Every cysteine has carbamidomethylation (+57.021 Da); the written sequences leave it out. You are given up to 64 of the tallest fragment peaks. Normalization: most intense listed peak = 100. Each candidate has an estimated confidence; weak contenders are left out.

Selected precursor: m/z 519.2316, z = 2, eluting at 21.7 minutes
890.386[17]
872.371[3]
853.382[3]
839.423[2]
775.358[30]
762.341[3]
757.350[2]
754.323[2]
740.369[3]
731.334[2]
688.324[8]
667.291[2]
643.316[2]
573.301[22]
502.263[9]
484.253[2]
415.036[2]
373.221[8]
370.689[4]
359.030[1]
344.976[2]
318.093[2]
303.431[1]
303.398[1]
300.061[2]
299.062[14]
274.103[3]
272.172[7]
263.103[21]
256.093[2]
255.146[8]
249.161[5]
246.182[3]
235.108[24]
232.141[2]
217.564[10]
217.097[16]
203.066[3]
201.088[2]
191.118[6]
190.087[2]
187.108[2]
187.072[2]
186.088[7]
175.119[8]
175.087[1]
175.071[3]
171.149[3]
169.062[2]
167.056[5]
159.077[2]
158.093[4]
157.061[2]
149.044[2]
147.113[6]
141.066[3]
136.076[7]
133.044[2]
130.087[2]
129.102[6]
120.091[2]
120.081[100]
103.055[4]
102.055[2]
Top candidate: FDSDAETPR [99%]
Modifications: none; Elemental formula: C43H64N12O18; Precursor mass error: +2.4 ppm; Stretches of unproven order: none
Peak labels: 120.081 -> imm(F), 775.358 -> y7, 235.108 -> a2, 573.301 -> y5, 263.103 -> b2, 890.386 -> y8, 502.263 -> y4, 255.146 -> y2-NH3, 373.221 -> y3, 175.119 -> y1, 688.324 -> y6, 272.172 -> y2, 158.093 -> y1-NH3, 274.103 -> internal SDA, 203.066 -> internal DS, 872.371 -> y8-H2O, 175.071 -> internal DS-CO, 187.072 -> internal DA, 757.350 -> y7-H2O, 256.093 -> internal SDA-H2O, 102.055 -> imm(E), 159.077 -> internal DA-CO, 318.093 -> internal DSD, 484.253 -> y4-H2O, 201.088 -> internal AE

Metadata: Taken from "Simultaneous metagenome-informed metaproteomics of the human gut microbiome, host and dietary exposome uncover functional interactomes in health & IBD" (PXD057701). The study covers Homo sapiens and Mus musculus. Metagenome-informed metaproteomics of stool and mucosa was used to profile host, dietary and microbial proteins together in mice and humans under colonization, diet changes, antibiotic perturbation and inflammation. These runs are mouse stool samples taken at different days of an antibiotic (ampicillin) perturbation. Enzymatic digestion was performed using trypsin. The peptide ions were fragmented by HCD.